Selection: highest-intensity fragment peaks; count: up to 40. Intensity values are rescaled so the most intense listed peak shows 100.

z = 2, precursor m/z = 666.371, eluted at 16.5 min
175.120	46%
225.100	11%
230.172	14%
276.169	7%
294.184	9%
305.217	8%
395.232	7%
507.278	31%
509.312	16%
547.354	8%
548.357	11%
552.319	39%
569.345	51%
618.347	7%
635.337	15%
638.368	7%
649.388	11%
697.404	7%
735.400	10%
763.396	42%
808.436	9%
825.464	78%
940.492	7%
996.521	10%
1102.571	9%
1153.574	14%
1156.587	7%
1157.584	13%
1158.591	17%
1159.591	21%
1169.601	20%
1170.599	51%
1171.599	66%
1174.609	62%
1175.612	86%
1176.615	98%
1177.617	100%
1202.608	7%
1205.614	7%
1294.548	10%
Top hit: [TMTpro]-SDQQPPVTR
Estimated confidence: firm, 99%
Not ruled out: none
PTMs: a TMTpro tag on the N-terminus
Calculated mass: 1330.7166 Da
Intensity explained: 35%
Bond coverage: 6 of 8
From protein: Inositol polyphosphate-4-phosphatase type I A (Inpp4a, Q9EPW0)
Residues: 177-185
Precursor neutral mass: 1330.727 Da
Peak annotations: 825.464 is y7 | 569.345 is y5 | 175.120 is y1 | 763.396 is b4 | 552.319 is y5-NH3 | 507.278 is b2 | 635.337 is b3 | 735.400 is a4 | 808.436 is y7-NH3 | 294.184 is internal PPV | 305.217 is intact tag | 276.169 is y2 | 697.404 is y6 | 940.492 is y8 | 395.232 is internal PPVT

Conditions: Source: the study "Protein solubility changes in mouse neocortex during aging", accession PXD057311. Species: Mus musculus. Neocortex tissue fractions run on short gels, in-gel trypsin digestion, TMT 18-plex labelling, pooling, basic pH reverse phase fractionation, nano C18 LC-MS/MS (90 min gradient) in data-dependent HCD mode on an Orbitrap. Digestion of the proteins employed trypsin. Instrument: Orbitrap Exploris 480; fragmentation: HCD.